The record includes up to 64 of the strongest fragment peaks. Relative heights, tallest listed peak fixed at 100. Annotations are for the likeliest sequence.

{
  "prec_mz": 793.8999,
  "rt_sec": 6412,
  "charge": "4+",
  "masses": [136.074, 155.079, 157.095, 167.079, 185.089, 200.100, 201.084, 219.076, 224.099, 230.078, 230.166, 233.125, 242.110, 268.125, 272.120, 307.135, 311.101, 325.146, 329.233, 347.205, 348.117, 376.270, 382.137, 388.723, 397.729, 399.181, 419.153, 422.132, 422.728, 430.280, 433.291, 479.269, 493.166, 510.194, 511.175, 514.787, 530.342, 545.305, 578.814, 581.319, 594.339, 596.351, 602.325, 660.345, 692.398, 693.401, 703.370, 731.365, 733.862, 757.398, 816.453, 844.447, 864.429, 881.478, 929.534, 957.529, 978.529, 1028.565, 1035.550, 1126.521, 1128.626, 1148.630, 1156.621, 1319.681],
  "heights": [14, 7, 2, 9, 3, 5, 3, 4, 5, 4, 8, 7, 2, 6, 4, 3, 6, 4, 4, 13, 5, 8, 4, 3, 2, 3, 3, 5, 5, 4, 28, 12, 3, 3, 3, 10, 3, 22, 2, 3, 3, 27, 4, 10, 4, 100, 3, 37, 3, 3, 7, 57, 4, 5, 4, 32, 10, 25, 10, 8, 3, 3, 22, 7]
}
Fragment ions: 376.270 = y1, 433.291 = y2, 596.351 = y3, 693.401 = y4, 347.205 = y4 2+, 397.729 = y5 2+, 881.478 = y6, 978.529 = y7, 1035.550 = y8, 1148.630 = y9, 329.233 = b1, 430.280 = b2, 545.305 = b3, 602.325 = b4, 731.365 = b5, 844.447 = b6, 957.529 = b7, 1028.565 = b8, 1156.621 = b9, 1319.681 = b10, 388.723 = y5-H2O 2+, 703.370 = a5, 816.453 = a6, 929.534 = a7, 1128.626 = a9, 155.079 = internal-GP, 157.095 = internal-PS-CO, 167.079 = internal-PS-H2O, 185.089 = internal-PS, 200.100 = internal-AQ, 201.084 = internal-AE, 219.076 = internal-M(+15.99)A, 224.099 = internal-GPS-H2O, 242.110 = internal-GPS, 272.120 = internal-AEA, 311.101 = internal-YM(+15.99), 348.117 = internal-M(+15.99)AE, 382.137 = internal-YM(+15.99)A, 419.153 = internal-M(+15.99)AEA, 510.194 = internal-AQYM(+15.99), 511.175 = internal-YM(+15.99)AE, 136.074 = Y immonium, 230.166 = tag ion
Peptide: (+229.16)-VTN(+0.98)GELLAQYM(+15.99)AEAASELGPSTPYGK(+229.16)
Estimated confidence: 99%
Elemental formula: C134[13C]8H224N30[15N]2O47S
Intensity explained: 84%
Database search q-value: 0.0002
Protein: Endophilin-B2 (Sh3glb2, Q8R3V5)
Protein positions: 88-113
Species: Mus musculus
Measured neutral mass: 3171.570 Da
Residues whose order the peaks leave open: M11-E17

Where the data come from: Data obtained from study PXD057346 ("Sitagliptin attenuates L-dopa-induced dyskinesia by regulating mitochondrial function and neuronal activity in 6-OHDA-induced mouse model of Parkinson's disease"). Source organism: Mus musculus. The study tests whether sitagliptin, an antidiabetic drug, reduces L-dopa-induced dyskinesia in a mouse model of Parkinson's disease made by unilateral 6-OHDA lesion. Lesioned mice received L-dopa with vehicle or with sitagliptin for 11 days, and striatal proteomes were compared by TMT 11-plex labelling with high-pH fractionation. Sample details: run type: fraction series; material: striatum; mixed conditions: vehicle + L-dopa and sitagliptin + L-dopa; fraction: fraction 07. The digest was prepared with trypsin. Spectra were acquired by HCD fragmentation; the instrument was Orbitrap Exploris 240.